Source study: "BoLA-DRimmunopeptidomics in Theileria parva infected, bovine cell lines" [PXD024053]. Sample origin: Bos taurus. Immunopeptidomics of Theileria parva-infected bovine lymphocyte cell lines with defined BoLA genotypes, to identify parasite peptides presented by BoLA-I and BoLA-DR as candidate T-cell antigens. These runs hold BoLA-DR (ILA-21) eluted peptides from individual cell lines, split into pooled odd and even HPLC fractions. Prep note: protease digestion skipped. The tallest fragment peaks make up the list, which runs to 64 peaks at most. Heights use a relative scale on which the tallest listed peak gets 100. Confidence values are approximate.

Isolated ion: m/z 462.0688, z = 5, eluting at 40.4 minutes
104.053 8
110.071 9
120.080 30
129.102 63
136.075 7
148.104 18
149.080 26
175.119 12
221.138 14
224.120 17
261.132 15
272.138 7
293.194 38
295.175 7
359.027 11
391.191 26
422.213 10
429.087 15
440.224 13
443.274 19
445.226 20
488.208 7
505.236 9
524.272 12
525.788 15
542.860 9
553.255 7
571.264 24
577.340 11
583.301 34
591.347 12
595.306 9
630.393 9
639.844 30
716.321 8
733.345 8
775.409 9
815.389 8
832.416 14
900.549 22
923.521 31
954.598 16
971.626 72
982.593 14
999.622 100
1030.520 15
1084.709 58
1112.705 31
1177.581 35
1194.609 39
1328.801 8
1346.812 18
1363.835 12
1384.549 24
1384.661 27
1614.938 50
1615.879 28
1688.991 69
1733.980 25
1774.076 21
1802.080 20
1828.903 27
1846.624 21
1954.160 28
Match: KSRRKLMVIFSKVDLNTDR
Posterior probability: 0.99
Elemental formula: C100H176N32O28S
Monoisotopic mass: 2305.3053 Da
Precursor error: +1.0 ppm
Explained intensity: 48%
Bond coverage: 11 of 18
Precursor neutral mass: 2305.308 Da
Peak labels: 104.053 (imm. M), 120.080 (imm. F), 175.119 (y1), 272.138 (y2-H2O), 391.191 (y3), 488.208 (y4-NH3), 505.236 (y4), 524.272 (y9^2), 630.393 (b10^2), 716.321 (y6-NH3), 733.345 (y6), 815.389 (y7-NH3), 832.416 (y7), 900.549 (b7), 971.626 (a8), 982.593 (b8-NH3), 999.622 (b8), 1030.520 (y9-NH3), 1084.709 (a9), 1112.705 (b9), 1177.581 (y10-NH3), 1194.609 (y10), 1328.801 (b11-H2O), 1346.812 (b11), 1688.991 (b14), 1774.076 (a15), 1802.080 (b15)